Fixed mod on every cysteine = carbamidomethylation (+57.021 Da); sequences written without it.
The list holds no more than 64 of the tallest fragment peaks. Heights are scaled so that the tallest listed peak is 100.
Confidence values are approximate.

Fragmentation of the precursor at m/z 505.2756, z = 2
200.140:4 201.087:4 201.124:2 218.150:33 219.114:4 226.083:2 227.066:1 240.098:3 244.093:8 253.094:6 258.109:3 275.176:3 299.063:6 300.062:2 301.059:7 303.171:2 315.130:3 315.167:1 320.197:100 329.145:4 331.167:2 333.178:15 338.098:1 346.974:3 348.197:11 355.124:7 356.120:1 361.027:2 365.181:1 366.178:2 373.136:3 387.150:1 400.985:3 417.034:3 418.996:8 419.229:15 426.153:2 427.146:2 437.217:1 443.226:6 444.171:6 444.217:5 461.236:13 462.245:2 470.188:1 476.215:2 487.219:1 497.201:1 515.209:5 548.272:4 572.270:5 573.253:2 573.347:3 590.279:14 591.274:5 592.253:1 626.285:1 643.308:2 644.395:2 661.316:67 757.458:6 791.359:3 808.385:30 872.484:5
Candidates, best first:
1. HDLAPTK[Lactyl]R | low, 40%
Observed mass: 1008.537 Da
Fragment matches:
200.140 4 unassigned
201.087 4 unassigned
201.124 2 unassigned
218.150 33 unassigned
219.114 4 b4(2+)
226.083 2 unassigned
227.066 1 unassigned
240.098 3 unassigned
244.093 8 unassigned
253.094 6 b2
258.109 3 unassigned
275.176 3 unassigned
299.063 6 unassigned
300.062 2 unassigned
301.059 7 unassigned
303.171 2 unassigned
315.130 3 unassigned
315.167 1 unassigned
320.197 100 unassigned
329.145 4 unassigned
331.167 2 unassigned
333.178 15 unassigned
338.098 1 unassigned
346.974 3 unassigned
348.197 11 unassigned
355.124 7 unassigned
356.120 1 unassigned
361.027 2 unassigned
365.181 1 unassigned
366.178 2 b3
373.136 3 unassigned
387.150 1 unassigned
400.985 3 unassigned
417.034 3 unassigned
418.996 8 unassigned
419.229 15 unassigned
426.153 2 unassigned
427.146 2 unassigned
437.217 1 b4
443.226 6 unassigned
444.171 6 unassigned
444.217 5 unassigned
461.236 13 unassigned
462.245 2 unassigned
470.188 1 unassigned
476.215 2 unassigned
487.219 1 unassigned
497.201 1 unassigned
515.209 5 unassigned
548.272 4 unassigned
572.270 5 unassigned
573.253 2 unassigned
573.347 3 unassigned
590.279 14 unassigned
591.274 5 unassigned
592.253 1 unassigned
626.285 1 unassigned
643.308 2 unassigned
644.395 2 unassigned
661.316 67 unassigned
757.458 6 y6
791.359 3 unassigned
808.385 30 unassigned
872.484 5 y7

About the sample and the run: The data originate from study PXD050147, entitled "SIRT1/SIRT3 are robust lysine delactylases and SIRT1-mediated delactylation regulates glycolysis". The biological material was derived from Homo sapiens. Sample conditions: strain: HepG2; material: cells; health: hepatoblastoma; genotype: SIRT1 knockout; extract: lysine lactylation peptide enrichment (pan anti-Kla). The enzyme used for digestion was trypsin. Recorded with HCD fragmentation (instrument: Q Exactive HF).